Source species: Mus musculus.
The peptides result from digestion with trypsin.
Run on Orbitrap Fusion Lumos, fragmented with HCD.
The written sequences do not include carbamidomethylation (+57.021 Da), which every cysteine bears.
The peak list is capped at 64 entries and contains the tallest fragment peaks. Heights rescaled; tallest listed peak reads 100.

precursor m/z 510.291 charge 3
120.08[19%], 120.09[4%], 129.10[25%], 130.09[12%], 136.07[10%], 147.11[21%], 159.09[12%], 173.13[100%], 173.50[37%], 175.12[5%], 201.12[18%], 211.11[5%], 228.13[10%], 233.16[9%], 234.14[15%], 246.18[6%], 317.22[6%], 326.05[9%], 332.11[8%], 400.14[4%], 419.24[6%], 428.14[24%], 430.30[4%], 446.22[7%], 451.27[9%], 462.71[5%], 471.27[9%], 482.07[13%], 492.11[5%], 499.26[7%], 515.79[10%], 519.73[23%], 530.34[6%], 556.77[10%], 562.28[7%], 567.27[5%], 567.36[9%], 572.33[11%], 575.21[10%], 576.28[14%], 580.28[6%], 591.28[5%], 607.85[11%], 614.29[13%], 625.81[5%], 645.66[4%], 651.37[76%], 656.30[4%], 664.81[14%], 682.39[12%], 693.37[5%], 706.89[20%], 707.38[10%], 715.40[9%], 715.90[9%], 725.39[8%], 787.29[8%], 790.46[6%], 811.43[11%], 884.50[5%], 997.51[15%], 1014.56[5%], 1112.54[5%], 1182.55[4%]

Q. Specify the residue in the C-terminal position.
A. That is arginine (R).

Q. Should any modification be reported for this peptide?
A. No reportable modification.

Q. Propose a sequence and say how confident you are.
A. VQSALEVNLRPFR 99%

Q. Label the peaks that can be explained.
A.
| m/z | ion |
|---|---|
| 175.12 | y1 |
| 419.24 | y3 |
| 451.27 | y7++ |
| 515.79 | y8++ |
| 572.33 | y9++ |
| 607.85 | y10++ |
| 651.37 | y11++ |
| 715.40 | y12++ |
| 228.13 | b2 |
| 884.50 | y7-NH3 |
| 706.89 | y12-NH3++ |
| 211.11 | b2-NH3 |
| 120.08 | imm F |
| 715.90 | y12++ iso1 |
Apparently also in the isolation window: SLTNDWEDHLAVK (3+, m/z 509.92): y1 147.11, b2 201.12, y2 246.18, y3 317.22, y4 430.30, y5 567.36, y6 682.39, y7 811.43, y8 997.51, y9 1112.54